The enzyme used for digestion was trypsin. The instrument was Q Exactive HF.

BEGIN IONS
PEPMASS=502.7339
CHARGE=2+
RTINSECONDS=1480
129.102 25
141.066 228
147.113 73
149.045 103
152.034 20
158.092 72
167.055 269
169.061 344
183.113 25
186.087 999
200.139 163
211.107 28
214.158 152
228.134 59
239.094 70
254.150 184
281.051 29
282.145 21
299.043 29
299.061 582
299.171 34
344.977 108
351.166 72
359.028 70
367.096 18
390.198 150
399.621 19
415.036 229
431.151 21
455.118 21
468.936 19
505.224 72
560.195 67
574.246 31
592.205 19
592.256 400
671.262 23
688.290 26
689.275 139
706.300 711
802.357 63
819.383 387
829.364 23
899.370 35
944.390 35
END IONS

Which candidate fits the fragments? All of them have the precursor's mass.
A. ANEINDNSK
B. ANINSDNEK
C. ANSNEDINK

Chosen: B (ANINSDNEK).

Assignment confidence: confident
Ion assignments:
b2	186.09
y6	706.30
y5	592.26
y7	819.38
b2-NH3	169.06
int(NI-CO)	200.14
y3	390.20
y6-NH3	689.28
y1	147.11
a2	158.09
y4	505.22
y7-NH3	802.36
int(NI)	228.13
b3	299.17
y5-H2O	574.25
y6-H2O	688.29
y1-H2O	129.10
int(NSDN)	431.15
b3-NH3	282.15